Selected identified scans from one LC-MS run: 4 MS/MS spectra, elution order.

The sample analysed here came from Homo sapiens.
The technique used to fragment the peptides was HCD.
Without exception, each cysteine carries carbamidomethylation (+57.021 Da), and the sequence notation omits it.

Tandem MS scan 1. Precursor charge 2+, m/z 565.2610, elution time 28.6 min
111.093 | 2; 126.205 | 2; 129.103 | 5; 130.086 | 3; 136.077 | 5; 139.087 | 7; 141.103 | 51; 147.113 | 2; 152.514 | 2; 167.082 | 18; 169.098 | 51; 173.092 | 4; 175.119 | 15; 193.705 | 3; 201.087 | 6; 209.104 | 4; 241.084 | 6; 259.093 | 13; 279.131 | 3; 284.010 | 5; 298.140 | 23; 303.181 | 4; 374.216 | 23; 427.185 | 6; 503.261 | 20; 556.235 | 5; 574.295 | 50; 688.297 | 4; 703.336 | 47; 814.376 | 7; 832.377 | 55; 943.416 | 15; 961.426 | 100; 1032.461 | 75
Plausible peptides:
- PAEEEAEAQR	99%
Precursor error: +2.4 ppm; Share of listed intensity explained: 89%; Protein: Protein FAM43A (FAM43A, Q8N2R8); Residues: 291-300
Explained peaks: {"141.103": "a2", "169.098": "b2", "173.092": "int(AE-CO)", "175.119": "y1", "201.087": "int(AE)", "241.084": "int(EE-H2O)", "259.093": "int(EE)", "298.140": "b3", "303.181": "y2", "374.216": "y3", "427.185": "b4", "503.261": "y4", "574.295": "y5", "703.336": "y6", "814.376": "y7-H2O", "832.377": "y7", "943.416": "y8-H2O", "961.426": "y8", "1032.461": "y9"}

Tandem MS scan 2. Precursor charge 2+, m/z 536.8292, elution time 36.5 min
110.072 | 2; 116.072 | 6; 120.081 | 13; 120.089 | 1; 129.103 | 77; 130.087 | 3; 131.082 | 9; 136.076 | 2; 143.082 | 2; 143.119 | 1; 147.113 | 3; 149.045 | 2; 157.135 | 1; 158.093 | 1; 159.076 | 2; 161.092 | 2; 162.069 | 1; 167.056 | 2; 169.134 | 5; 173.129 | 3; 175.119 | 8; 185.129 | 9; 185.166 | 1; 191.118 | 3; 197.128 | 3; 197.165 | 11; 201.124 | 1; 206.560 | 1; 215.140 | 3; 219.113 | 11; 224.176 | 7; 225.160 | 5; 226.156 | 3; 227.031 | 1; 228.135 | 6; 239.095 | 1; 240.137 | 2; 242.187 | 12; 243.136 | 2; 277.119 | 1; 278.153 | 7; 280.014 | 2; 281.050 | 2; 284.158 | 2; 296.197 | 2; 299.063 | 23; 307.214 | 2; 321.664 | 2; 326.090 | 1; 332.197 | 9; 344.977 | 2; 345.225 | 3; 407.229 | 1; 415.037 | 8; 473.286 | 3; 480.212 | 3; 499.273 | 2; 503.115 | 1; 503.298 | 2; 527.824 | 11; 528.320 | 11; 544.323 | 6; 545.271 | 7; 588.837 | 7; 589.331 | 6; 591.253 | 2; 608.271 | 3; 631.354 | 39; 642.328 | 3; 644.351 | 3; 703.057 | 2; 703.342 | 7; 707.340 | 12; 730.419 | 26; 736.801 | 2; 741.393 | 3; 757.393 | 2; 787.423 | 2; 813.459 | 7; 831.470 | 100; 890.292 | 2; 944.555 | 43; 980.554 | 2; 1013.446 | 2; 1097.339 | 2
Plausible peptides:
- KLTVSAQGIR	99%
Precursor error: +3.5 ppm; Share of listed intensity explained: 49%; Protein: Protein FAM43A (FAM43A, Q8N2R8); Residues: 110-119
Explained peaks: {"131.082": "int(SA-CO)", "158.093": "y1-NH3", "159.076": "int(SA)", "173.129": "int(TV-CO)", "175.119": "y1", "197.128": "int(LT-H2O)", "201.124": "int(TV)", "215.140": "int(LT)", "224.176": "b2-H2O", "225.160": "b2-NH3", "242.187": "b2", "345.225": "y3", "407.229": "y8-H2O++", "473.286": "y4", "527.824": "p-H2O++", "528.320": "p-NH3++", "544.323": "y5", "631.354": "y6", "730.419": "y7", "813.459": "y8-H2O", "831.470": "y8", "944.555": "y9"}

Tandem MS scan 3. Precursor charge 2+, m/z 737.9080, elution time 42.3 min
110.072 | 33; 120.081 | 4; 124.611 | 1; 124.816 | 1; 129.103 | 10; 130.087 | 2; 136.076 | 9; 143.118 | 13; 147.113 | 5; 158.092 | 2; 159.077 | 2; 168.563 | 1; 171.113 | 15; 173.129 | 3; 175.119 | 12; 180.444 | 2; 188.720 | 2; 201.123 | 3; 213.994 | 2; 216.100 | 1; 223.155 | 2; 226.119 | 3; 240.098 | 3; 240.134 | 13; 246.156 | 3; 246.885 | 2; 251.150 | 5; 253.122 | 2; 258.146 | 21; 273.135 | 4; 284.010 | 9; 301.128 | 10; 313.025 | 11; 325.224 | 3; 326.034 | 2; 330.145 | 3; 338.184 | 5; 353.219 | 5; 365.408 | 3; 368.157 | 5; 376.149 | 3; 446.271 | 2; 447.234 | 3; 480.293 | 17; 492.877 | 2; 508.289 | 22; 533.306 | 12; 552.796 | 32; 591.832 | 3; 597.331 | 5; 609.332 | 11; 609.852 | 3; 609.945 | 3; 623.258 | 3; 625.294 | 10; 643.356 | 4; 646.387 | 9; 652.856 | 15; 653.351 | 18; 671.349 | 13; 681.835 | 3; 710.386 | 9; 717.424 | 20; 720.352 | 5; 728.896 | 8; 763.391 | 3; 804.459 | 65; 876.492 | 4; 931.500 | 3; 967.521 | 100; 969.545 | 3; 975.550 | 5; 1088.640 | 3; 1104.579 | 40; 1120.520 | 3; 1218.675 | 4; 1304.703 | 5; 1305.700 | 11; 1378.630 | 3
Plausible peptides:
- AVSLHYSALSSLAR	99%
Precursor error: +5.1 ppm; Share of listed intensity explained: 77%; Protein: Protein FAM43A (FAM43A, Q8N2R8); Residues: 27-40
Explained peaks: {"110.072": "immonium H", "136.076": "immonium Y", "143.118": "a2", "158.092": "y1-NH3", "159.077": "int(SA)", "171.113": "b2", "173.129": "int(SL-CO)", "175.119": "y1", "201.123": "int(SL)", "223.155": "int(LH-CO)", "240.134": "b3-H2O", "246.156": "y2", "251.150": "int(LH)", "258.146": "b3", "273.135": "int(HY-CO)", "301.128": "int(HY)", "338.184": "int(SLH)", "353.219": "b4-H2O", "446.271": "y4", "480.293": "a5", "508.289": "b5", "533.306": "y5", "552.796": "y10++", "609.332": "y11++", "643.356": "a6", "646.387": "y6", "652.856": "y12++", "653.351": "b6-H2O", "671.349": "b6", "717.424": "y7", "728.896": "p-H2O++", "804.459": "y8", "967.521": "y9", "1104.579": "y10", "1304.703": "y12"}

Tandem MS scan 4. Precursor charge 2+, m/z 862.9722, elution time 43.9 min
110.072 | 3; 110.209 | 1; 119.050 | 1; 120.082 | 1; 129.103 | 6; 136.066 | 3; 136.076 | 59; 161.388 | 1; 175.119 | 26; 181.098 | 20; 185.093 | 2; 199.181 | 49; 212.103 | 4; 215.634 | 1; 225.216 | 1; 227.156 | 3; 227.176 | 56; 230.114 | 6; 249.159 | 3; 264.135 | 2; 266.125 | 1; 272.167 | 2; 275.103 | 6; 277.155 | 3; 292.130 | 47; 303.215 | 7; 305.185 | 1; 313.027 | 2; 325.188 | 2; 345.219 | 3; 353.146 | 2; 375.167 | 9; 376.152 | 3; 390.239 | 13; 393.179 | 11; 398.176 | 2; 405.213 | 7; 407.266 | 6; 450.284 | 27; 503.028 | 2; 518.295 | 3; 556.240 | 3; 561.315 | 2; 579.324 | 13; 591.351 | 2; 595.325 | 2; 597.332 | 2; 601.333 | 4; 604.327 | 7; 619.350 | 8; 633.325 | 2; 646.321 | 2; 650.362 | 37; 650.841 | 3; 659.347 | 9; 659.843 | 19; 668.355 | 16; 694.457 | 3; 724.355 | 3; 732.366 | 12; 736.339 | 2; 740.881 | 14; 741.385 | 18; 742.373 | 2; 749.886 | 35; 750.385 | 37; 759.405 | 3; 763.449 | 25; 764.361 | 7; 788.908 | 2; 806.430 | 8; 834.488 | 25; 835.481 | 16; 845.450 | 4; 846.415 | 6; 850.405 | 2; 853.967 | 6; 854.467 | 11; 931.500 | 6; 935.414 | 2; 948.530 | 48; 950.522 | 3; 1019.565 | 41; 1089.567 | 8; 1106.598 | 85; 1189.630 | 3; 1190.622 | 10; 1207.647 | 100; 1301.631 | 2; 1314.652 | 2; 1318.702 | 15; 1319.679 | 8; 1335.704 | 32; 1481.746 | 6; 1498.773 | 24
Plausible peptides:
- LLYQTSANALAEFKR	99%
Precursor error: +2.4 ppm; Share of listed intensity explained: 85%; Protein: Protein FAM43A (FAM43A, Q8N2R8); Residues: 187-201
Explained peaks: {"120.082": "immonium F", "136.076": "immonium Y", "175.119": "y1", "199.181": "a2", "212.103": "int(QT-H2O)", "227.176": "b2", "230.114": "int(QT)", "249.159": "int(LY-CO)", "264.135": "int(YQ-CO)", "277.155": "int(LY)", "292.130": "int(YQ)", "303.215": "y2", "375.167": "int(YQT-H2O)", "390.239": "b3", "393.179": "int(YQT)", "405.213": "int(LYQ)", "450.284": "y3", "518.295": "b4", "561.315": "y4-H2O", "579.324": "y4", "591.351": "a5", "595.325": "y11-H2O++", "601.333": "b5-H2O", "604.327": "y11++", "619.350": "b5", "650.362": "y5", "659.347": "y12-H2O++", "659.843": "y12-NH3++", "668.355": "y12++", "740.881": "y13-H2O++", "741.385": "y13-H2O++ isotope", "749.886": "y13++", "750.385": "y13++ isotope", "759.405": "b7-H2O", "763.449": "y6", "806.430": "y14++", "834.488": "y7", "853.967": "p-H2O++", "854.467": "p-H2O++ isotope", "931.500": "y8-NH3", "948.530": "y8", "1019.565": "y9", "1089.567": "y10-NH3", "1106.598": "y10", "1189.630": "y11-H2O", "1190.622": "y11-NH3", "1207.647": "y11", "1335.704": "y12", "1481.746": "y13-NH3", "1498.773": "y13"}